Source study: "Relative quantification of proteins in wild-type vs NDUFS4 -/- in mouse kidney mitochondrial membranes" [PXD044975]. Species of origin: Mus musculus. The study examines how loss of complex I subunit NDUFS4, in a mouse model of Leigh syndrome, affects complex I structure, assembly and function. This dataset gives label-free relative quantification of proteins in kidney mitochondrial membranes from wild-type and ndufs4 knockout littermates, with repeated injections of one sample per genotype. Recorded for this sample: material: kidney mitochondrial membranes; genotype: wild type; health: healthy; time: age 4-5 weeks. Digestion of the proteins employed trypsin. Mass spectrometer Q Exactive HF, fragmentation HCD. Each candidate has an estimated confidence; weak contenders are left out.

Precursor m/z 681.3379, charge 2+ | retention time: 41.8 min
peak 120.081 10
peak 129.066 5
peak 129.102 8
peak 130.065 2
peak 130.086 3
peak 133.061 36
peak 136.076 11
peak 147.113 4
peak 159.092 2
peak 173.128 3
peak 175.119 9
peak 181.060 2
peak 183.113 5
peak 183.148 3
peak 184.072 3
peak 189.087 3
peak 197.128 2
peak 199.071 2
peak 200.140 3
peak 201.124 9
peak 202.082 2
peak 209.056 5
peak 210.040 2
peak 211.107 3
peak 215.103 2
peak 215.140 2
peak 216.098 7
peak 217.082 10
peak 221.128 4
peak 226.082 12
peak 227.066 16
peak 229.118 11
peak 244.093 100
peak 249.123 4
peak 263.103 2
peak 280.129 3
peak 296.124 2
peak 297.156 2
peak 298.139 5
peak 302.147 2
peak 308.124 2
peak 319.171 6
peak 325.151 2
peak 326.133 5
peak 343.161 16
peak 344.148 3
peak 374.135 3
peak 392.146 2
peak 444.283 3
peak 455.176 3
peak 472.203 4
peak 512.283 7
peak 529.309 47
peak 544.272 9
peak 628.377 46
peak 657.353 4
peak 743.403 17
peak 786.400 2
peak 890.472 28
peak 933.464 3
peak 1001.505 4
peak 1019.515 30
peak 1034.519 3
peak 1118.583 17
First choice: DQVEFDVPIGSR - 0.99
Elemental formula: C59H92N16O21
Theoretical neutral mass: 1360.6623 Da
Share of listed intensity explained: 72%
Bond coverage: 8 of 11
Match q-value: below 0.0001
Protein match: NADH dehydrogenase [ubiquinone] iron-sulfur protein 2, mitochondrial (Ndufs2, Q91WD5)
Organism: Mus musculus
Fragment annotation: b2 = 244.093, y5 = 529.309, y6 = 628.377, y9 = 1019.515, y8 = 890.472, y7 = 743.403, y10 = 1118.583, b3 = 343.161, b2-NH3 = 227.066, b2-H2O = 226.082, VE internal = 229.118, imm(F) = 120.081, VE-CO internal = 201.124, y1 = 175.119, y5-NH3 = 512.283, a2 = 216.098, y3 = 319.171, b3-NH3 = 326.133, y9-H2O = 1001.505, b4 = 472.203, b4-NH3 = 455.176, EFD-H2O internal = 374.135, VE-H2O internal = 211.107, b3-H2O = 325.151, FD internal = 263.103, VP internal = 197.128, y3-NH3 = 302.147, EFD internal = 392.146, DV internal = 215.103